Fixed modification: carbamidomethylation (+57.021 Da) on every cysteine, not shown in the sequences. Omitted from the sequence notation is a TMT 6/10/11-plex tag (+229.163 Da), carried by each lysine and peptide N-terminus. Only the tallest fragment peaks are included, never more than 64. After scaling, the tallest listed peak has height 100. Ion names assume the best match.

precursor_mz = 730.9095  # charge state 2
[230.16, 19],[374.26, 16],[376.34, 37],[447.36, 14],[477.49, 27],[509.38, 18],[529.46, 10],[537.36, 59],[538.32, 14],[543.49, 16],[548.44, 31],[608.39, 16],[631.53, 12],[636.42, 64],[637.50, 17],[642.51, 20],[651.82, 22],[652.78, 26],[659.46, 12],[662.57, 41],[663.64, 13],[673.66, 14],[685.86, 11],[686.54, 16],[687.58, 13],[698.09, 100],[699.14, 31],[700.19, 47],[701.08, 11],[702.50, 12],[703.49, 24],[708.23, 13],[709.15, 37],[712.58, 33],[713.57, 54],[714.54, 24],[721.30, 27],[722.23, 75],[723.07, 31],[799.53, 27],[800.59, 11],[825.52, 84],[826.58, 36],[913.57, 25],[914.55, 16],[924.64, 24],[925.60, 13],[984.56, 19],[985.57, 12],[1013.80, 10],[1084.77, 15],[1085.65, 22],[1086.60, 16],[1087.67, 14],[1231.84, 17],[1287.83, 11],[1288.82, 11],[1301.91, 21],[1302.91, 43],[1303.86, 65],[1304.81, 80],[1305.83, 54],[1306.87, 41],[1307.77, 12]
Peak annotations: 374.26: b(2) | 376.34: y(1) | 477.49: y(2) | 509.38: a(3) | 537.36: b(3) | 538.32: b(3) isotope | 548.44: y(3) | 608.39: a(4) | 636.42: b(4) | 637.50: b(4) isotope | 662.57: y(4) | 663.64: y(4) isotope | 722.23: precursor-H2O^2 | 799.53: b(5) | 800.59: b(5) isotope | 825.52: y(5) | 826.58: y(5) isotope | 913.57: b(6) | 914.55: b(6) isotope | 924.64: y(6) | 925.60: y(6) isotope | 984.56: b(7) | 985.57: b(7) isotope | 1085.65: b(8) | 1086.60: b(8) isotope | 1087.67: y(7)
Top candidate: GSYVYNATK
Estimated confidence: very high, 99%
Other candidates: n/a
Modified residues: only the fixed ones
Theoretical neutral mass: 1459.8077 Da
Explained intensity: 42%
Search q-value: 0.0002
Order taken from the database: G1-S2

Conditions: organism=Synechococcus elongatus PCC 7942 = FACHB-805. Conditions of this sample: strain: PCC 7942; time: dusk; extract: insoluble pellet fraction. Proteins were subjected to digestion with trypsin. Instrument used: Orbitrap Fusion Lumos. Fragmentation used: CID. Fragment m/z values are accurate only to about 0.5.